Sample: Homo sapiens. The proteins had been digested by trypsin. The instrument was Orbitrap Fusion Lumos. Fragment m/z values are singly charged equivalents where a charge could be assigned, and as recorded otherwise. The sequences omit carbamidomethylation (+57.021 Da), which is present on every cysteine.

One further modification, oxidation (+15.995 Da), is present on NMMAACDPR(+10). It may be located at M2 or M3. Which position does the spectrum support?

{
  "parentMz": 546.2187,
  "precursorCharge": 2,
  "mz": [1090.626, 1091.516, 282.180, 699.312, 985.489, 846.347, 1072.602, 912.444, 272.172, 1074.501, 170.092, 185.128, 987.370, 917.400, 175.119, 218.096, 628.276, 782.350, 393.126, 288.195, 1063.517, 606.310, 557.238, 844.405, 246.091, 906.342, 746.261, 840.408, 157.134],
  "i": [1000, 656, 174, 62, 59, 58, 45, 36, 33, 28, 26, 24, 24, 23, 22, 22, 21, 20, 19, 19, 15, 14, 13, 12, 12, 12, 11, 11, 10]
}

The ion evidence from b2 at 246.091 and y7 at 846.347 matches a modified M3 and not a modification on M2. The location is M3: NMM(ox)AACDPR(+10).

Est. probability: 99%
Ion assignments: y2 = 282.180; y6 = 699.312; y7 = 846.347; y1 = 185.128; a2 = 218.096; y5 = 628.276; y7-CH4SO = 782.350; b3 = 393.126; y4 = 557.238; b2 = 246.091; b7-CH4SO = 746.261